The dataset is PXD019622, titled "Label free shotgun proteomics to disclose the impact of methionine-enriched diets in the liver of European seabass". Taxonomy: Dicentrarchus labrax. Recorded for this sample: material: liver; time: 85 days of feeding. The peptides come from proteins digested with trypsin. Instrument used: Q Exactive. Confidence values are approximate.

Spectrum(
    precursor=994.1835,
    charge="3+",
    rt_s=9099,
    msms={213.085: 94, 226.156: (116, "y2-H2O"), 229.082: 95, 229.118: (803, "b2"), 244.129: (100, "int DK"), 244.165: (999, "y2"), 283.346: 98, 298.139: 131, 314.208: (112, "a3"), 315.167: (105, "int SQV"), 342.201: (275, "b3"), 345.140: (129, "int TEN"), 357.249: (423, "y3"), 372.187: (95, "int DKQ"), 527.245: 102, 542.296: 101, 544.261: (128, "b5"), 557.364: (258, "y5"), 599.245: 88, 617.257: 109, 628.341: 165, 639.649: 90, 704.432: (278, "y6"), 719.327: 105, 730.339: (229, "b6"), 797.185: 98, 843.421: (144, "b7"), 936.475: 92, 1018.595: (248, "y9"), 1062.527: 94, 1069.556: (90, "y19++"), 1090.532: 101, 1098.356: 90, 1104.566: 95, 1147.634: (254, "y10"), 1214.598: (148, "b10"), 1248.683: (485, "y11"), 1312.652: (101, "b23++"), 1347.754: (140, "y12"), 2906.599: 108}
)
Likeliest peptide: DLLSDWLDKQFGSQVTENSIFSILPK
Confidence: 99%
Lower-ranked matches: none close
Modifications: none; Chemical formula: C136H210N32O43; Precursor mass error: +1.9 ppm; Bond coverage: 14 of 25; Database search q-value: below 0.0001; Source protein: Cysteine--tRNA ligase, cytoplasmic (cars1, A0A8C4EUS7); Position in protein: 281-306; Observed mass: 2979.529 Da; Residues the ladder does not order: D1-L2, S4-D5, D8-Q10, F11-Q14, N18-I20, S22-I23, P25-K26